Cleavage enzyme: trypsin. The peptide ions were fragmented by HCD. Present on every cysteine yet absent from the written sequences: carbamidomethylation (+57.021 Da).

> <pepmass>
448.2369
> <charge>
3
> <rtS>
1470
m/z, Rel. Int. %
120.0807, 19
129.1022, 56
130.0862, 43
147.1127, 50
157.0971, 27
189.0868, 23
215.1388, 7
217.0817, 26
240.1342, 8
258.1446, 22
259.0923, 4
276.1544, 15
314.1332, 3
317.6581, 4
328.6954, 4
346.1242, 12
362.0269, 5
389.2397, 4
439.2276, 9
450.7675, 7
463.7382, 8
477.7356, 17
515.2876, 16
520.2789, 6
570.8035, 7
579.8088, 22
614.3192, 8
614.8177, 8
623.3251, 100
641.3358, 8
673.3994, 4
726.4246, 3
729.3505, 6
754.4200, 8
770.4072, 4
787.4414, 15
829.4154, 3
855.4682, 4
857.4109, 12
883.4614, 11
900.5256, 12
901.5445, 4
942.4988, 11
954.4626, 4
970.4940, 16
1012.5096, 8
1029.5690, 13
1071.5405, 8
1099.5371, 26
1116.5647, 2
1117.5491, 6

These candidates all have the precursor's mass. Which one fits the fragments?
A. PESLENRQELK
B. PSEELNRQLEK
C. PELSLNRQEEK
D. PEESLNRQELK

B: PSEELNRQLEK. Per candidate, the matched b and y ions number 10 for A, 14 for B, 3 for C and 9 for D.

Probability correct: 0.99
Fragment annotation:
129.10: y1-H2O
130.09: y1-NH3
147.11: y1
157.10: a2
189.09: internal SE-CO
217.08: internal SE
258.14: y2-H2O
259.09: internal EE
276.15: y2
314.13: b3
346.12: internal SEE
389.24: y3
450.77: y7^2+
477.74: b8^2+
515.29: y8^2+
570.80: y9-H2O^2+
579.81: y9^2+
614.32: y10-H2O^2+
614.82: y10-NH3^2+
623.33: y10^2+
673.40: y5
787.44: y6
900.53: y7
954.46: b8
1029.57: y8